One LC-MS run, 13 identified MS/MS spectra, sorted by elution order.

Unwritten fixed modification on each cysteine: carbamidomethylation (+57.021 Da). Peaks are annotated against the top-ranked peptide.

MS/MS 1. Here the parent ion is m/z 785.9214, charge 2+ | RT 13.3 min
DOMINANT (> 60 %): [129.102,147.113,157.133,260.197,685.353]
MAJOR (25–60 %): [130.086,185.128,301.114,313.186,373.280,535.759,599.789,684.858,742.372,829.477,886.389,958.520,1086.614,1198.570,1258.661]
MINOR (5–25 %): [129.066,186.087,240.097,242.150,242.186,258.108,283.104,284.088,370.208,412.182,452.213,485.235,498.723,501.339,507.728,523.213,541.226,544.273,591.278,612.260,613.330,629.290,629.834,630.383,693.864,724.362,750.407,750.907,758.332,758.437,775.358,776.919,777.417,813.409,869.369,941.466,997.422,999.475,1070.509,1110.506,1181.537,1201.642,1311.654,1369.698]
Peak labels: 129.102 [y1-H2O], 130.086 [y1-NH3], 147.113 [y1], 157.133 [a2], 185.128 [b2], 186.087 [internal QG], 240.097 [internal QE-H2O], 242.150 [internal LQ], 242.186 [y2-H2O], 258.108 [internal QE], 260.197 [y2], 301.114 [internal QGD], 313.186 [b3], 370.208 [b4], 373.280 [y3], 485.235 [b5], 501.339 [y4], 535.759 [b10^2], 591.278 [b11-NH3^2], 599.789 [b11^2], 613.330 [b6], 629.834 [y11^2], 630.383 [y5], 684.858 [y12-H2O^2], 685.353 [y12-NH3^2], 693.864 [y12^2], 724.362 [b7-H2O], 742.372 [b7], 750.407 [y13^2], 750.907 [y13^2 iso1], 758.437 [y6], 776.919 [parent-H2O^2], 777.417 [parent-NH3^2], 813.409 [b8], 829.477 [y7], 941.466 [b9], 958.520 [y8], 1070.509 [b10], 1086.614 [y9], 1181.537 [b11-NH3], 1198.570 [b11], 1201.642 [y10], 1258.661 [y11], 1311.654 [b12], 1369.698 [y12-NH3]
Assignment: ALQGDKEAQEQILK - probable, 90%
Mods: none | Formula: C67H115N19O24 | Calculated monoisotopic mass: 1569.8362 Da | Explained intensity: 85% | Residues whose order the peaks leave open: none

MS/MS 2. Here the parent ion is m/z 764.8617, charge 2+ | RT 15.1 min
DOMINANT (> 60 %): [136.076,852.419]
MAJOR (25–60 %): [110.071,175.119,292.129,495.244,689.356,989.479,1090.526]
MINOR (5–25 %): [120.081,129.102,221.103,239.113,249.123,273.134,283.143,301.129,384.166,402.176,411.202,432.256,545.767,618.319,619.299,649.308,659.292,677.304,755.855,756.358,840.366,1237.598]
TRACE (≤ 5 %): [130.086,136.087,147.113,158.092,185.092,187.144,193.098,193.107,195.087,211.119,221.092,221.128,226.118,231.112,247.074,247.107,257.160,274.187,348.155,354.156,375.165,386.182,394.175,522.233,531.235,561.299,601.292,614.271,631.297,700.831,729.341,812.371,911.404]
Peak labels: 110.071 [H immonium], 120.081 [F immonium], 136.076 [Y immonium], 158.092 [y1-NH3], 175.119 [y1], 193.098 [internal GY-CO], 211.119 [internal TH-CO], 221.092 [internal GY], 221.103 [internal TH-H2O], 221.128 [internal FT-CO], 231.112 [internal FT-H2O], 239.113 [internal TH], 249.123 [internal FT], 257.160 [y2-NH3], 273.134 [internal HY-CO], 274.187 [y2], 292.129 [b3], 301.129 [internal HY], 384.166 [internal THY-H2O], 386.182 [internal FTH], 402.176 [internal THY], 432.256 [y4], 495.244 [y9^2], 522.233 [b5-H2O], 545.767 [y10^2], 561.299 [y5], 601.292 [y6-NH3], 618.319 [y6], 619.299 [y11^2], 649.308 [a6], 659.292 [b6-H2O], 677.304 [b6], 689.356 [y7], 700.831 [y12^2], 729.341 [y13^2], 755.855 [parent-H2O^2], 756.358 [parent-H2O^2 iso1], 812.371 [a7], 840.366 [b7], 852.419 [y8], 911.404 [b8], 989.479 [y9], 1090.526 [y10], 1237.598 [y11]
Assignment: AGYFTHYAGEGTVR - confident, 99%
Mods: none | Formula: C69H97N19O21 | Calculated monoisotopic mass: 1527.7106 Da | Explained intensity: 89% | Residues whose order the peaks leave open: G11-T12

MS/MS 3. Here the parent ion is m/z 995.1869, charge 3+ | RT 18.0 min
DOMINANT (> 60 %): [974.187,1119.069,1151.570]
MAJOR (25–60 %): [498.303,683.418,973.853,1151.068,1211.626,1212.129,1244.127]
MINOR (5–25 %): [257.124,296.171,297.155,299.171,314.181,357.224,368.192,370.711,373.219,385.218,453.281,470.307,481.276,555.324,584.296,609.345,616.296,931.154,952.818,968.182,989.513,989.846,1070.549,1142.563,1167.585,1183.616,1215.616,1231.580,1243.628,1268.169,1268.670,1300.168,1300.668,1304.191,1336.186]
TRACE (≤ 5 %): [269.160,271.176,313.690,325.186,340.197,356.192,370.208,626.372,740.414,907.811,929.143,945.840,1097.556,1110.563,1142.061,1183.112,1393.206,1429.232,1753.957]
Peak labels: 257.124 [internal ANA], 269.160 [b6-H2O^2], 296.171 [b3-H2O], 297.155 [b3-NH3], 299.171 [internal NAL], 313.690 [y5^2], 314.181 [b3], 356.192 [y3-NH3], 357.224 [a4], 368.192 [b4-NH3], 370.208 [internal ANAL], 370.711 [y6^2], 373.219 [y3], 385.218 [b4], 470.307 [a5], 481.276 [b5-NH3], 498.303 [b5], 555.324 [b6], 584.296 [y10-CH4SO^2], 609.345 [y5-NH3], 616.296 [y10^2], 626.372 [y5], 683.418 [b7], 740.414 [y6], 973.853 [parent-CH4SO^3], 974.187 [parent-CH4SO^3 iso1], 989.513 [parent-NH3^3], 989.846 [parent-NH3^3 iso1], 1119.069 [y20-CH4SO^2], 1142.061 [y20-H2O^2], 1142.563 [y20-NH3^2], 1151.068 [y20^2], 1151.570 [y20^2 iso1], 1167.585 [y10-CH4SO], 1211.626 [y22-CH4SO^2], 1212.129 [y22-CH4SO^2 iso1], 1231.580 [y10], 1243.628 [y22^2], 1244.127 [y22^2 iso1], 1268.169 [y23-CH4SO^2], 1268.670 [y23-CH4SO^2 iso1], 1300.168 [y23^2], 1300.668 [y23^2 iso1]
Assignment: KANALGKPVITATQMLDSM[Oxidation]QENPRPTR - probable, 90%
Mods: oxidation on M19 | Formula: C125H215N39O41S2 | Calculated monoisotopic mass: 2982.5379 Da | Explained intensity: 88% | Residues whose order the peaks leave open: K1-N3, P8-D17, S18-E21, P23-R24, P25-R27

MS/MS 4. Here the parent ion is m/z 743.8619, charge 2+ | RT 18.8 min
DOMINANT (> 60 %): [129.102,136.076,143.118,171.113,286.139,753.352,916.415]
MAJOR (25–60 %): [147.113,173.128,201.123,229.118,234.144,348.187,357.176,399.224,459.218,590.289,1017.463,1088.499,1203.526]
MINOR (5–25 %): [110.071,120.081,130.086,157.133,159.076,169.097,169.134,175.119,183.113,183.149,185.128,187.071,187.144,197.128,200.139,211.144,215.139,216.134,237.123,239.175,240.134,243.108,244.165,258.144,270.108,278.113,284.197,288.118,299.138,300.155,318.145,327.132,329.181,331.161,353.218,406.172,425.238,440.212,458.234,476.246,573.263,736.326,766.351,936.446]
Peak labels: 129.102 [y1-H2O], 130.086 [y1-NH3], 136.076 [Y immonium], 143.118 [a2], 147.113 [y1], 159.076 [internal DA-CO], 171.113 [b2], 187.071 [internal DA], 201.123 [internal LD-CO], 216.134 [y2-H2O], 229.118 [internal LD], 234.144 [y2], 243.108 [internal NQ], 270.108 [internal DAT-H2O], 278.113 [internal YN], 284.197 [b3], 286.139 [internal GLD], 288.118 [internal DAT], 299.138 [internal YY-CO], 300.155 [internal LDA], 327.132 [internal YY], 331.161 [y3-NH3], 348.187 [y3], 357.176 [internal GLDA], 399.224 [b4], 406.172 [internal YNQ], 458.234 [y4-H2O], 459.218 [y4-NH3], 476.246 [y4], 573.263 [y5-NH3], 590.289 [y5], 736.326 [y6-NH3], 753.352 [y6], 916.415 [y7], 1017.463 [y8], 1088.499 [y9], 1203.526 [y10]
Assignment: LGLDATYYNQNSK - confident, 99%
Mods: none | Formula: C65H99N17O23 | Calculated monoisotopic mass: 1485.7100 Da | Explained intensity: 76% | Residues whose order the peaks leave open: L1-G2

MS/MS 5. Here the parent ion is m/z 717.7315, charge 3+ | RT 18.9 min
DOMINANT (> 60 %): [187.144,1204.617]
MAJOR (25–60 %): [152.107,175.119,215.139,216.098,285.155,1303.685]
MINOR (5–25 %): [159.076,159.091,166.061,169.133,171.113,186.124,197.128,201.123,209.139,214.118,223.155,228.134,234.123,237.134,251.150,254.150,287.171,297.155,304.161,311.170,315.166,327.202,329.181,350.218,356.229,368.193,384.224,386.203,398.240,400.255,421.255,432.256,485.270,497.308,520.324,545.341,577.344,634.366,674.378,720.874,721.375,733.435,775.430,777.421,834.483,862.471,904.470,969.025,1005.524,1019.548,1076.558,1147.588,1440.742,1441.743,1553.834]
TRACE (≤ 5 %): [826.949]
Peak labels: 159.076 [internal TG], 171.113 [internal VA], 175.119 [y1], 187.144 [a2], 197.128 [b2-H2O], 209.139 [internal HV-CO], 214.118 [internal GGV], 215.139 [b2], 216.098 [internal TGG], 223.155 [internal IH-CO], 228.134 [internal GVA], 237.134 [internal HV], 251.150 [internal IH], 254.150 [b3-H2O], 285.155 [internal GGVA], 304.161 [y2], 311.170 [b4-H2O], 315.166 [internal TGGV], 327.202 [internal GVAV], 329.181 [b4], 350.218 [internal VIH], 421.255 [internal AVIH], 432.256 [y3], 545.341 [y4], 674.378 [y5], 720.874 [y13^2], 721.375 [y13^2 iso1], 775.430 [y6], 777.421 [y14^2], 826.949 [y15^2], 862.471 [y16^2], 904.470 [y7], 969.025 [y19^2], 1005.524 [y8], 1019.548 [y20^2], 1076.558 [y9], 1147.588 [y10], 1204.617 [y11], 1303.685 [y12], 1440.742 [y13], 1441.743 [y13 iso1], 1553.834 [y14]
Assignment: LTGGVAVIHVGAATETELKER - confident, 99%
Mods: none | Formula: C93H159N27O31 | Calculated monoisotopic mass: 2150.1695 Da | Explained intensity: 77% | Residues whose order the peaks leave open: none

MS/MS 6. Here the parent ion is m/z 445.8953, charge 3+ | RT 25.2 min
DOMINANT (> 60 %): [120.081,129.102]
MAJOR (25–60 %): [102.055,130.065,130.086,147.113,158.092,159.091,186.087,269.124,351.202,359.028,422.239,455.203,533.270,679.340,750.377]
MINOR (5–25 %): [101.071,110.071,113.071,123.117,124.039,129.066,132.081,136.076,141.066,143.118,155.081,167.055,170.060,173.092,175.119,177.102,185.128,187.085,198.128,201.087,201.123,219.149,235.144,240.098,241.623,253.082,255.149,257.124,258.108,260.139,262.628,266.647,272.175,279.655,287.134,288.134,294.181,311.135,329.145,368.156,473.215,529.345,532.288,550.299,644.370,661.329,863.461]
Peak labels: 101.071 [Q immonium], 102.055 [E immonium], 120.081 [F immonium], 129.066 [internal AG], 129.102 [y1-H2O], 130.086 [y1-NH3], 147.113 [y1], 155.081 [internal AT-H2O], 158.092 [a2], 159.091 [W immonium], 173.092 [internal AT], 185.128 [internal IA], 186.087 [b2], 201.087 [internal AE], 240.098 [internal EQ-H2O], 257.124 [internal QAG], 258.108 [internal EQ], 260.139 [internal TW-CO], 269.124 [b3-H2O], 287.134 [b3], 288.134 [internal TW], 294.181 [y2], 311.135 [internal AEQ-H2O], 329.145 [internal AEQ], 351.202 [y3], 422.239 [y4], 455.203 [b4-H2O], 473.215 [b4], 533.270 [y5-NH3], 550.299 [y5], 661.329 [y6-H2O], 679.340 [y6], 750.377 [y7], 863.461 [y8]
Assignment: NATWIAEQAGFK - confident, 99%
Mods: none | Formula: C61H90N16O18 | Calculated monoisotopic mass: 1334.6619 Da | Explained intensity: 72% | Residues whose order the peaks leave open: N1-A2

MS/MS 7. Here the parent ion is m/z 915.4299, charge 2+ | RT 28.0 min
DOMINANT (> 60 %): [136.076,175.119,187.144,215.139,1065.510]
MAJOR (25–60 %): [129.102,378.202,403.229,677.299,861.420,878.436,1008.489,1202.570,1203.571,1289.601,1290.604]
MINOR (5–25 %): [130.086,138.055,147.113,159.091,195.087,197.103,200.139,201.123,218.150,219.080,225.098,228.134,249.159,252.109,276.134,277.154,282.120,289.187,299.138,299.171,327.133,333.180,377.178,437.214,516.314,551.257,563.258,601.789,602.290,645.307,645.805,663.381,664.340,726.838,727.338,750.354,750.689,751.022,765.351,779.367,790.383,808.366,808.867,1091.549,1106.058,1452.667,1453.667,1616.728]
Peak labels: 136.076 [Y immonium], 159.091 [W immonium], 175.119 [y1], 187.144 [a2], 195.087 [internal HG], 197.103 [internal SH-CO], 200.139 [internal IN-CO], 215.139 [b2], 225.098 [internal SH], 228.134 [internal IN], 249.159 [internal LY-CO], 276.134 [internal GFA], 277.154 [internal LY], 282.120 [internal SHG], 299.138 [internal YY-CO], 299.171 [internal AIN], 327.133 [internal YY], 377.178 [y3], 378.202 [b3], 563.258 [y4], 601.789 [y10^2], 602.290 [y10^2 iso1], 645.307 [y11^2], 645.805 [y11^2 iso1], 677.299 [y5], 726.838 [y12^2], 727.338 [y12^2 iso1], 765.351 [b6], 790.383 [y6], 808.366 [y13^2], 808.867 [y13^2 iso1], 861.420 [y7], 1008.489 [y8], 1065.510 [y9], 1202.570 [y10], 1203.571 [y10 iso1], 1289.601 [y11], 1290.604 [y11 iso1], 1452.667 [y12], 1453.667 [y12 iso1]
Assignment: TLYYSHGFAINWSDR - probable, 90%
Mods: none | Formula: C85H116N22O24 | Calculated monoisotopic mass: 1828.8533 Da | Explained intensity: 74% | Residues whose order the peaks leave open: T1-L2, S13-D14

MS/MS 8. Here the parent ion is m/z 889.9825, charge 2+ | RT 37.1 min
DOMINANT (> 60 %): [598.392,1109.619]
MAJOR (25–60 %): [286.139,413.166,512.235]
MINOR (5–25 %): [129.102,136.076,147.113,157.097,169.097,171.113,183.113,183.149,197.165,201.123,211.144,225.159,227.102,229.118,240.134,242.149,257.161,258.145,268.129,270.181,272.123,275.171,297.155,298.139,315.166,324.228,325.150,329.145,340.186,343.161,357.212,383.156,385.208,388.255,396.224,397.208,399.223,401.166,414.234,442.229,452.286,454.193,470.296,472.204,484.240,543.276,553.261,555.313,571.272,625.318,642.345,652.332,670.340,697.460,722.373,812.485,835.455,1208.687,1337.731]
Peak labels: 129.102 [y1-H2O], 147.113 [y1], 157.097 [internal GV], 169.097 [internal PA], 171.113 [internal LG], 183.149 [internal PL-CO], 201.123 [internal DL-CO], 211.144 [internal PL], 229.118 [internal DL], 242.149 [internal IQ], 257.161 [y2-H2O], 258.145 [a3], 268.129 [b3-H2O], 270.181 [internal LGV], 275.171 [y2], 286.139 [b3], 298.139 [internal PAE], 315.166 [a4], 324.228 [internal PLI], 325.150 [b4-H2O], 343.161 [b4], 385.208 [internal DLGV], 388.255 [y3], 397.208 [internal EVPA], 399.223 [internal LGVE], 413.166 [internal PAED], 414.234 [a5], 442.229 [b5], 452.286 [internal PLIQ], 512.235 [internal PAEDV], 543.276 [a6], 553.261 [b6-H2O], 555.313 [y10^2], 571.272 [b6], 598.392 [y5], 642.345 [a7], 652.332 [b7-H2O], 670.340 [b7], 697.460 [y6], 812.485 [y7], 1109.619 [y10], 1208.687 [y11], 1337.731 [y12]
Assignment: GDLGVEVPAEDVPLIQK - confident, 99%
Mods: none | Formula: C79H131N19O27 | Calculated monoisotopic mass: 1777.9462 Da | Explained intensity: 81% | Residues whose order the peaks leave open: G1-L3, P8-E10, P13-L14

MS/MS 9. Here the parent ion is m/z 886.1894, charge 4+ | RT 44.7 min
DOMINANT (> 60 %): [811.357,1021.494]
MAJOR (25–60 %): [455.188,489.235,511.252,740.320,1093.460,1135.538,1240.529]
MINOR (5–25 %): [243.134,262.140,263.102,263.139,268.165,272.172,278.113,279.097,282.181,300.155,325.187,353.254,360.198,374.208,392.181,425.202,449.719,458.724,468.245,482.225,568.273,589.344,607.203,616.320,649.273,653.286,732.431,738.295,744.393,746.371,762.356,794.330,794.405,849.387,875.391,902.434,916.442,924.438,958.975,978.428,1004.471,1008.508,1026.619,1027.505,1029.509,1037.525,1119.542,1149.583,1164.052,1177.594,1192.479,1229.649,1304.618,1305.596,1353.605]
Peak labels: 262.140 [y2], 268.165 [b3], 282.181 [internal PIA], 325.187 [internal NPI], 374.208 [internal PLY], 392.181 [internal LYD], 425.202 [y3], 489.235 [internal PLYD], 511.252 [y9^2], 568.273 [y10^2], 653.286 [y5], 740.320 [y6], 794.330 [y7-NH3], 811.357 [y7], 924.438 [y8], 1004.471 [y9-NH3], 1021.494 [y9], 1135.538 [y10], 1304.618 [y23-H2O^2]
Assignment: GLPLYDLGSSTLGINRPFNNNYNPIASNNYDK - probable, 90%
Mods: none | Formula: C157H237N43O51 | Calculated monoisotopic mass: 3540.7274 Da | Explained intensity: 45% | Residues whose order the peaks leave open: G1-P3, L4-Y22, D31-K32

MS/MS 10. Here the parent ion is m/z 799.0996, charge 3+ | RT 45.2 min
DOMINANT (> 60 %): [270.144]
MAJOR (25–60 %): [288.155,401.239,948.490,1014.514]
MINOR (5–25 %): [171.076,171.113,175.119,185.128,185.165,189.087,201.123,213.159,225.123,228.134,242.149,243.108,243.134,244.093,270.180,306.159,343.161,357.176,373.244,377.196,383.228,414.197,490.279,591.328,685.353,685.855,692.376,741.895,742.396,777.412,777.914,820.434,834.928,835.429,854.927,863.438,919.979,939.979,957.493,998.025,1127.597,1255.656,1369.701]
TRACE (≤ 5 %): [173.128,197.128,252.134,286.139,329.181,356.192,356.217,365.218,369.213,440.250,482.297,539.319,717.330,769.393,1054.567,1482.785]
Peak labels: 171.076 [b2-H2O], 171.113 [internal GL], 173.128 [internal TV-CO], 175.119 [y1], 185.128 [internal AL], 185.165 [internal VL-CO], 189.087 [b2], 201.123 [internal TV], 213.159 [internal VL], 228.134 [internal LN], 242.149 [internal QL], 243.108 [internal NQ], 244.093 [internal GDA], 270.144 [b3-H2O], 270.180 [internal LVG], 286.139 [internal LGD], 288.155 [b3], 306.159 [y2], 343.161 [internal GLGD], 356.192 [internal LNQ], 357.176 [internal LGDA], 373.244 [a4], 377.196 [y3], 383.228 [b4-H2O], 401.239 [b4], 414.197 [internal DALN], 482.297 [b5-H2O], 490.279 [y4], 539.319 [b6-H2O], 591.328 [y5], 685.353 [y12^2], 685.855 [y12^2 iso1], 692.376 [y6], 741.895 [y13^2], 742.396 [y13^2 iso1], 777.412 [y14^2], 777.914 [y14^2 iso1], 820.434 [y7], 834.928 [y15^2], 835.429 [y15^2 iso1], 854.927 [y16-NH3^2], 863.438 [y16^2], 919.979 [y17^2], 939.979 [y18-NH3^2], 948.490 [y18^2], 957.493 [y8], 998.025 [y19^2], 1014.514 [y9], 1054.567 [y20^2], 1127.597 [y10], 1255.656 [y11], 1369.701 [y12], 1482.785 [y13]
Assignment: STVLVGLGDALNQLGHQTTIAMR - confident, 99%
Mods: none | Formula: C102H175N31O33S | Calculated monoisotopic mass: 2394.2689 Da | Explained intensity: 94% | Residues whose order the peaks leave open: S1-T2

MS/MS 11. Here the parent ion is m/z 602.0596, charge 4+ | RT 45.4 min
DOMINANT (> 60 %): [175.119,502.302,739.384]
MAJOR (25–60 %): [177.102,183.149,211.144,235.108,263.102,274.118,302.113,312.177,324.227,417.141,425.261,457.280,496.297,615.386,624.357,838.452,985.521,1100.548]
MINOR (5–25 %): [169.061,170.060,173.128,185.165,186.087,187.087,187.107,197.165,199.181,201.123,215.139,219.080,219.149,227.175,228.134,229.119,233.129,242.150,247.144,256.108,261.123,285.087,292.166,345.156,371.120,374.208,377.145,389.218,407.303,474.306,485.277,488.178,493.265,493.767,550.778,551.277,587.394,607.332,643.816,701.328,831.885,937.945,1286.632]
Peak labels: 175.119 [y1], 183.149 [internal PI-CO], 186.087 [internal QG], 199.181 [internal IL-CO], 211.144 [internal PI], 219.149 [internal FV-CO], 227.175 [internal IL], 233.129 [internal YP-CO], 235.108 [internal FD-CO], 242.150 [internal LQ], 247.144 [internal FV], 261.123 [internal YP], 263.102 [internal FD], 274.118 [internal DW-CO], 292.166 [b2], 302.113 [internal DW], 312.177 [y2], 324.227 [internal PIL], 374.208 [internal YPI], 377.145 [internal GGFD], 389.218 [b3], 417.141 [internal DWD], 425.261 [y3], 474.306 [a4], 485.277 [b4-NH3], 493.265 [y8^2], 493.767 [y8^2 iso1], 496.297 [y4], 502.302 [b4], 550.778 [y9^2], 551.277 [y9^2 iso1], 587.394 [a5], 607.332 [y5-NH3], 615.386 [b5], 624.357 [y5], 643.816 [y10^2], 701.328 [y11^2], 739.384 [y6], 831.885 [y14^2], 838.452 [y7], 985.521 [y8], 1100.548 [y9], 1286.632 [y10]
Assignment: KYPILQGGFDWDFVDQALHR - confident, 99%
Mods: none | Formula: C113H161N29O30 | Calculated monoisotopic mass: 2404.1964 Da | Explained intensity: 81% | Residues whose order the peaks leave open: K1-Y2, G7-F9

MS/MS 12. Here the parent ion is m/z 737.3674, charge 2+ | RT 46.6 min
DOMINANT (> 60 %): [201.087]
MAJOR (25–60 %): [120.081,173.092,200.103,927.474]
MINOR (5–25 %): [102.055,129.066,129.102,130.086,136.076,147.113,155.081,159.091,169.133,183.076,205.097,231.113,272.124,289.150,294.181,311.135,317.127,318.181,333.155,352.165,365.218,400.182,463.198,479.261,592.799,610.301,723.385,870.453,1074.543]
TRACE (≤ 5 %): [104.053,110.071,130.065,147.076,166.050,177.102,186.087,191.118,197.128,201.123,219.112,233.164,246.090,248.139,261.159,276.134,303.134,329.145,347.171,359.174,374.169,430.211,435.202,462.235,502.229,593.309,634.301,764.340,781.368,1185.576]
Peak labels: 102.055 [E immonium], 104.053 [M immonium], 120.081 [F immonium], 129.102 [y1-H2O], 130.086 [y1-NH3], 147.113 [y1], 173.092 [a2], 177.102 [internal FG-CO], 183.076 [b2-H2O], 186.087 [internal NA], 191.118 [internal AF-CO], 200.103 [internal AQ], 201.087 [b2], 205.097 [internal FG], 219.112 [internal AF], 233.164 [internal FL-CO], 246.090 [internal MN], 248.139 [internal QF-CO], 261.159 [internal FL], 272.124 [b3], 276.134 [internal QF], 294.181 [y2], 311.135 [internal EAQ-H2O], 317.127 [internal MNA], 318.181 [internal GFL], 329.145 [internal EAQ], 333.155 [internal QFG], 347.171 [internal AQF], 352.165 [internal FGF], 359.174 [internal LMN], 365.218 [y3], 400.182 [b4], 430.211 [internal LMNA], 462.235 [y4-NH3], 479.261 [y4], 610.301 [y5], 723.385 [y6], 870.453 [y7], 927.474 [y8], 1074.543 [y9], 1185.576 [y10-NH3]
Assignment: AEAQFGFLMNAFK - confident, 99%
Mods: none | Formula: C69H100N16O18S | Calculated monoisotopic mass: 1472.7122 Da | Explained intensity: 82% | Residues whose order the peaks leave open: A1-E2

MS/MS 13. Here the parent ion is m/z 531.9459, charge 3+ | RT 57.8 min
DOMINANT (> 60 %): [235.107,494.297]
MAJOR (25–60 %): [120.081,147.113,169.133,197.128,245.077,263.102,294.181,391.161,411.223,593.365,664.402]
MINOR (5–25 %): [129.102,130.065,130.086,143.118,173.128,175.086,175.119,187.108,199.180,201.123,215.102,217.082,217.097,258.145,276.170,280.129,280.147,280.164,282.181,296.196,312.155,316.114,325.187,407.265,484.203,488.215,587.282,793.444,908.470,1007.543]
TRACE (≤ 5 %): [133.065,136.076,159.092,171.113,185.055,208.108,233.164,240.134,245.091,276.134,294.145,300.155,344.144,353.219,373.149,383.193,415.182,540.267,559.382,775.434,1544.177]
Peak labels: 120.081 [F immonium], 129.102 [y1-H2O], 130.086 [y1-NH3], 143.118 [internal AV-CO], 147.113 [y1], 169.133 [internal PV-CO], 171.113 [internal AV], 173.128 [internal SL-CO], 187.108 [internal VS], 197.128 [internal PV], 201.123 [internal SL], 215.102 [internal VD], 217.082 [internal DE-CO], 235.107 [a2], 240.134 [internal AVS-H2O], 245.077 [internal DE], 245.091 [b2-H2O], 258.145 [internal AVS], 263.102 [b2], 276.134 [internal FQ], 276.170 [y2-H2O], 294.181 [y2], 296.196 [internal PVV], 300.155 [internal EAV], 316.114 [internal DEA], 325.187 [internal QPV], 344.144 [internal VDE], 373.149 [b3-H2O], 391.161 [b3], 407.265 [y3], 411.223 [internal PVVD], 415.182 [internal VDEA], 488.215 [b4], 494.297 [y4], 540.267 [internal PVVDE], 587.282 [b5], 593.365 [y5], 664.402 [y6], 775.434 [y7-H2O], 793.444 [y7], 908.470 [y8], 1007.543 [y9]
Assignment: DFQPVVDEAVSLFK - confident, 99%
Mods: none | Formula: C74H112N16O23 | Calculated monoisotopic mass: 1592.8086 Da | Explained intensity: 86% | Residues whose order the peaks leave open: D1-F2

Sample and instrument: The enzyme used for digestion was trypsin. Recorded with HCD fragmentation (instrument: Q Exactive).